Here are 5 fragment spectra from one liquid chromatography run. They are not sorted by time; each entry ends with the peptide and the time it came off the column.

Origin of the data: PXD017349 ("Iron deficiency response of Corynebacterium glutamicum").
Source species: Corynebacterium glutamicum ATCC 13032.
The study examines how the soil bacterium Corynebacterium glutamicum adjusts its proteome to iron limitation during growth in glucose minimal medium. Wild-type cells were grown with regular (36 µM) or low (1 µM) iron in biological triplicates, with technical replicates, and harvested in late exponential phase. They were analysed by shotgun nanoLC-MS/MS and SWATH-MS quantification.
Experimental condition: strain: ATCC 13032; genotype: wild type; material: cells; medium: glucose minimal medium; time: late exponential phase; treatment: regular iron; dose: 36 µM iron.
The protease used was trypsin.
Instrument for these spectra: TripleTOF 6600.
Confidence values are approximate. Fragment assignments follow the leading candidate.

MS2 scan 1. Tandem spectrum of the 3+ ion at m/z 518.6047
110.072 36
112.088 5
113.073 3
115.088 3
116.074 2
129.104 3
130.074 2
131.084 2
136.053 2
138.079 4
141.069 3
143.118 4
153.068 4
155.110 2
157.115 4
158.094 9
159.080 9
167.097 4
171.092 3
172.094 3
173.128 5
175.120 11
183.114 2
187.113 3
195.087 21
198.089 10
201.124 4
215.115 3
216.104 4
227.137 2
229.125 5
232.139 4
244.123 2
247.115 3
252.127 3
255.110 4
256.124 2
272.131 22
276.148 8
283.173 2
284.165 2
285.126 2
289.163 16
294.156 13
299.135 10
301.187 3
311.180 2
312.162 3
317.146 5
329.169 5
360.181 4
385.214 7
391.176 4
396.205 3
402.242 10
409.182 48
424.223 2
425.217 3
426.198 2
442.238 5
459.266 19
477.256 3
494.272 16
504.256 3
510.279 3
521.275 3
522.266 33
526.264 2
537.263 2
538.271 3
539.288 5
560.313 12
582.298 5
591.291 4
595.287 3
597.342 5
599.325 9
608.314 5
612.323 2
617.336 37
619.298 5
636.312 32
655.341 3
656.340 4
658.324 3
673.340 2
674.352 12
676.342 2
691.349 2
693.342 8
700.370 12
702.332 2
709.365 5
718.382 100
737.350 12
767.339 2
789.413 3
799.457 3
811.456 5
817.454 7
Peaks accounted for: {"y(1)": 175.120, "y(2)": 232.139, "y(3)": 289.163, "y(4)": 402.242, "y(5)": 459.266, "y(6)": 560.313, "y(7)": 617.336, "y(8)": 718.382, "y(9)": 817.454, "b(2)": 195.087, "b(3)": 294.156, "b(4)": 409.182, "b(5)": 522.266, "b(6)": 636.312, "b(7)": 737.350, "y(1)-NH3": 158.094, "y(2)-NH3": 215.115, "y(3)-NH3": 272.131, "y(4)-NH3": 385.214, "y(5)-NH3": 442.238, "y(7)-H2O": 599.325, "y(8)-H2O": 700.370, "b(3)-H2O": 276.148, "b(4)-H2O": 391.176, "b(5)-H2O": 504.256, "b(7)-H2O++": 360.181, "a(5)": 494.272, "a(6)": 608.314, "a(7)": 709.365, "internal TV-CO": 173.128, "internal TV-H2O": 183.114, "internal TV": 201.124, "internal TGTG": 317.146, "Imm-H": 110.072, "Imm-R-NH3": 112.088}
Proposed peptide: HGVDLNTVTGTGIGGR, secure, 99%
Elution time: 44.5 minutes

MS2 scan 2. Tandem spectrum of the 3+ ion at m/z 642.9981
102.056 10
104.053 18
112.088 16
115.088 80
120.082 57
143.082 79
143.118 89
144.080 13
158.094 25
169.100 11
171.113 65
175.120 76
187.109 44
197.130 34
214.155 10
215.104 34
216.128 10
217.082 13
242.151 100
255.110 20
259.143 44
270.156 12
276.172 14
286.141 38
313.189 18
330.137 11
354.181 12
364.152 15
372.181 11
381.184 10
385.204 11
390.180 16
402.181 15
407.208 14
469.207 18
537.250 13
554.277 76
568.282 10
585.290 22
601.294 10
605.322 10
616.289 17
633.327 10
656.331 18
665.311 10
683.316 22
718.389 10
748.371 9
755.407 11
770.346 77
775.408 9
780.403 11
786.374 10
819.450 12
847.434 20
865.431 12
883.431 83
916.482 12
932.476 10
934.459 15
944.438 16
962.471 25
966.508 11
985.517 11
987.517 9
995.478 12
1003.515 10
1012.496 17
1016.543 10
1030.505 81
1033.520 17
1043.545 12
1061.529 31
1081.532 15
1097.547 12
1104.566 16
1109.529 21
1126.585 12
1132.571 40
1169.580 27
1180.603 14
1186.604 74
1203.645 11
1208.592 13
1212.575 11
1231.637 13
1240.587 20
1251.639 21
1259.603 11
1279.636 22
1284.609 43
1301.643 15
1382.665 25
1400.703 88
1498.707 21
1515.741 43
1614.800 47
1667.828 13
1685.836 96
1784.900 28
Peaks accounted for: {"y(1)": 175.120, "y(2)": 276.172, "y(3)": 407.208, "y(4)": 554.277, "y(5)": 683.316, "y(6)": 770.346, "y(7)": 883.431, "y(8)": 1030.505, "y(9)": 1186.604, "y(10)": 1301.643, "y(11)": 1400.703, "y(12)": 1515.741, "y(13)": 1614.800, "y(14)": 1685.836, "y(15)": 1784.900, "b(2)": 143.082, "b(3)": 242.151, "b(4)": 313.189, "y(1)-NH3": 158.094, "y(2)-NH3": 259.143, "y(3)-NH3": 390.180, "y(4)-NH3": 537.250, "y(5)-H2O": 665.311, "y(7)-H2O": 865.431, "y(8)-H2O": 1012.496, "y(9)-NH3": 1169.580, "y(9)-NH3++": 585.290, "y(10)-NH3": 1284.609, "y(12)-NH3": 1498.707, "y(14)-H2O": 1667.828, "a(2)": 115.088, "a(3)": 214.155, "internal AV-CO": 143.118, "internal AV": 171.113, "internal VD-CO": 187.109, "internal VD": 215.104, "internal SE": 217.082, "internal AVD": 286.141, "internal SEF": 364.152, "Imm-E": 102.056, "Imm-M": 104.053, "Imm-R-NH3": 112.088, "Imm-F": 120.082}
Proposed peptide: AAVAVDVDRFLSEFMTR, secure, 99%
Elution time: 89.5 minutes

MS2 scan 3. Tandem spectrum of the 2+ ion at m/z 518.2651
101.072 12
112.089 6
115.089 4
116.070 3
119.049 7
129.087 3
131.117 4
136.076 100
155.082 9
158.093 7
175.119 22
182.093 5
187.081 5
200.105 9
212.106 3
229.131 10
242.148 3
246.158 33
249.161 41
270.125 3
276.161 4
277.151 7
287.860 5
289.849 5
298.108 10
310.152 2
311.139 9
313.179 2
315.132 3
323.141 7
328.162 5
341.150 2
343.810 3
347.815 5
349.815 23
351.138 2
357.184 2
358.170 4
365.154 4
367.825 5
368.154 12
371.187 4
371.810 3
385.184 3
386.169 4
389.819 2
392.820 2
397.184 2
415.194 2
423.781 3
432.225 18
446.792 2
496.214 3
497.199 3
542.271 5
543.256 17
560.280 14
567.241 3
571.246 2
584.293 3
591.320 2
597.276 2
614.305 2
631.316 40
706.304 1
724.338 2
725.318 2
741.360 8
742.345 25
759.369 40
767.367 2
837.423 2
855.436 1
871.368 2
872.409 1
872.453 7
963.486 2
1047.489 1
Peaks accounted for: {"y(1)": 175.119, "y(2)": 246.158, "y(4)": 432.225, "y(5)": 560.280, "y(6)": 631.316, "y(7)": 759.369, "y(8)": 872.453, "b(2)": 277.151, "y(1)-NH3": 158.093, "y(2)-NH3": 229.131, "y(3)-H2O": 357.184, "y(3)-NH3": 358.170, "y(4)-NH3": 415.194, "y(5)-H2O": 542.271, "y(5)-NH3": 543.256, "y(7)-H2O": 741.360, "y(7)-NH3": 742.345, "y(7)-H2O++": 371.187, "y(8)-NH3": 855.436, "a(2)": 249.161, "internal QA": 200.105, "internal LQ": 242.148, "internal QGE": 315.132, "internal QAQ": 328.162, "internal QAQG": 385.184, "internal AQGE": 386.169, "Imm-Q": 101.072, "Imm-Y": 136.076}
Proposed peptide: YLQAQGEAR, secure, 99%
Elution time: 13.9 minutes

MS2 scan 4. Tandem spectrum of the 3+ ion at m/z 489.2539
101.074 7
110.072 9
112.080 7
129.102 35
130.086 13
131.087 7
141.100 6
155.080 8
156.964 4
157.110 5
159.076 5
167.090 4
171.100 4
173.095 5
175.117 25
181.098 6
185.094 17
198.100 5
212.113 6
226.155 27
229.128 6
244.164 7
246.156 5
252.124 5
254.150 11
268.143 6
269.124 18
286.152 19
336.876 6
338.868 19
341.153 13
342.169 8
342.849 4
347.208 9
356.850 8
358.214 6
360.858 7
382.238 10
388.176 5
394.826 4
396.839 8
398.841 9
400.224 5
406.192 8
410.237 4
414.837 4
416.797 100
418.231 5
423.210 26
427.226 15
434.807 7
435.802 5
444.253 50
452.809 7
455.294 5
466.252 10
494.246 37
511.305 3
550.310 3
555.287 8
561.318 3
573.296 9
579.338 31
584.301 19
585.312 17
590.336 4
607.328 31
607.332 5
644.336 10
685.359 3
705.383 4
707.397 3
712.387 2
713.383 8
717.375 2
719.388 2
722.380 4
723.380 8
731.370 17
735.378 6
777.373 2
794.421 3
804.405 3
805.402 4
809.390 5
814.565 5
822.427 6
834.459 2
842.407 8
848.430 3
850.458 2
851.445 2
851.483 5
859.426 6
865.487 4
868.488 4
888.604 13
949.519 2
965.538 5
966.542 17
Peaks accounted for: {"y(1)": 175.117, "y(2)": 246.156, "y(3)": 347.208, "y(4)": 444.253, "y(5)": 573.296, "y(6)": 644.336, "y(7)": 731.370, "y(8)": 859.426, "b(2)": 286.152, "b(3)": 423.210, "b(4)": 494.246, "b(5)": 607.332, "b(6)": 735.378, "b(7)": 822.427, "y(1)-H2O": 157.110, "y(2)-NH3": 229.128, "y(4)-NH3": 427.226, "y(5)-H2O": 555.287, "y(8)-NH3": 842.407, "b(2)-H2O": 268.143, "b(2)-NH3": 269.124, "b(6)-H2O": 717.375, "b(7)-H2O": 804.405, "b(7)-NH3": 805.402, "a(4)": 466.252, "a(5)": 579.338, "a(6)": 707.397, "a(7)": 794.421, "Imm-H": 110.072}
Proposed peptide: ERHALQSAEPTAR, secure, 99%
Elution time: 11.8 minutes

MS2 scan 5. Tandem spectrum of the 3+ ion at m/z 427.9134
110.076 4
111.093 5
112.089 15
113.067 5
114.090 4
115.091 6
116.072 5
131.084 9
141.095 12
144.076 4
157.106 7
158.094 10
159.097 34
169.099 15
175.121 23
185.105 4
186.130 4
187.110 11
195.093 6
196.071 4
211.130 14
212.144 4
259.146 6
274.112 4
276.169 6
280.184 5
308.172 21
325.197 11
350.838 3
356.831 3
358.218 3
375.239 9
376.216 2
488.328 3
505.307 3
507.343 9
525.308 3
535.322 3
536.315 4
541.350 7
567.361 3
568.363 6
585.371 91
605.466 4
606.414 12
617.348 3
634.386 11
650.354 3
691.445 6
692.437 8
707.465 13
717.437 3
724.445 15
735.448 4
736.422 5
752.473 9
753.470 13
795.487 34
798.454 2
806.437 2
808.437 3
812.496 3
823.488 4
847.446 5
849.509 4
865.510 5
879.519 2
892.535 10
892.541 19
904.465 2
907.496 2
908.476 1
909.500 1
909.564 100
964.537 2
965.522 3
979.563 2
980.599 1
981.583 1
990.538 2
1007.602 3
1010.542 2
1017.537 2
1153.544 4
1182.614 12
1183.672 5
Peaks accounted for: {"y(1)": 175.121, "y(2)": 276.169, "y(3)": 375.239, "y(4)": 488.328, "y(5)": 585.371, "y(7)": 812.496, "y(8)": 909.564, "b(2)": 187.110, "b(9)": 907.496, "y(1)-NH3": 158.094, "y(2)-NH3": 259.146, "y(3)-NH3": 358.218, "y(5)-H2O": 567.361, "y(6)-NH3": 724.445, "y(7)-NH3": 795.487, "y(8)-NH3": 892.535, "b(2)-H2O": 169.099, "a(9)": 879.519, "Imm-R-NH3": 112.089}
Proposed peptide: VSADPARPLVTR, secure, 99%
Elution time: 26.1 minutes